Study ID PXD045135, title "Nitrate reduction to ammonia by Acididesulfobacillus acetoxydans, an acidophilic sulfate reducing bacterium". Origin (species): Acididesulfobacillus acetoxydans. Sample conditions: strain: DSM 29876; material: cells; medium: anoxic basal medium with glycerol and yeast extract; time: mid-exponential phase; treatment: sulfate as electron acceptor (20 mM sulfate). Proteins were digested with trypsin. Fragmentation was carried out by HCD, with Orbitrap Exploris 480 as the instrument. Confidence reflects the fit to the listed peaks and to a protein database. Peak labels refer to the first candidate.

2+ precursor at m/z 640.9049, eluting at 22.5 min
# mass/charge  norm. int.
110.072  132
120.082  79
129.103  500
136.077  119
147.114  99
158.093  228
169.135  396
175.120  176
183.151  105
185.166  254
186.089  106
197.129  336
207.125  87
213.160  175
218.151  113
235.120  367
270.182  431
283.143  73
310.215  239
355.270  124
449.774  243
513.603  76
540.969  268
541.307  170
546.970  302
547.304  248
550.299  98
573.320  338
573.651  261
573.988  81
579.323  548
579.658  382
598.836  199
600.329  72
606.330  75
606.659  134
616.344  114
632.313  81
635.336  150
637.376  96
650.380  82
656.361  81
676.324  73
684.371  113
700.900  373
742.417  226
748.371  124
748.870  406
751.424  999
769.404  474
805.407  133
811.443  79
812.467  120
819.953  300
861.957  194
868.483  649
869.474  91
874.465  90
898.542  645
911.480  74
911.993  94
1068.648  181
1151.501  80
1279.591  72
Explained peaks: 147.114 [y1], 898.542 [y8], 449.774 [y8^2], 1068.648 [y10], 213.160 [b2], 270.182 [b3], 129.103 [y1-H2O], 185.166 [a2]
Call: VIGLPGDKIQIK (90%)
Modifications: none
Molecular formula: C59H105N15O16
Precursor error: +6.9 ppm
Species: Acididesulfobacillus acetoxydans
Precursor neutral mass: 1279.795 Da
Order not fixed by the main ion series: V1-I2, P5-I11